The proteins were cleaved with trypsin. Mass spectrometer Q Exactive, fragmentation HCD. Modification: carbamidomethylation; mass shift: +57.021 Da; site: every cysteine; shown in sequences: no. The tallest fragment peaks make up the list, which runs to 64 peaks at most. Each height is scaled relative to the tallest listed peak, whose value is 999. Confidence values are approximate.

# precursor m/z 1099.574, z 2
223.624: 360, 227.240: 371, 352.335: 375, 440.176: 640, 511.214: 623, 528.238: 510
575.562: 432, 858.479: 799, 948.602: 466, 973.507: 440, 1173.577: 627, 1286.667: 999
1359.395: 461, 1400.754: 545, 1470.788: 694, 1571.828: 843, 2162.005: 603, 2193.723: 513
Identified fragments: {"y8": 858.479, "y9": 973.507, "y11": 1173.577, "y12": 1286.667, "y14": 1470.788, "y15": 1571.828, "b5": 528.238, "b4-NH3": 440.176, "b5-NH3": 511.214}
Suggested sequence: QVNDAVTALIEADSGLAQQVR
Confidence: 90%
PTMs: none | Elemental formula: C92H156N28O34 | Matched intensity: 60% | Bonds covered: 7 of 20 | Order taken from the database: Q1-A5, A8-L9, E11-A12, S14-R21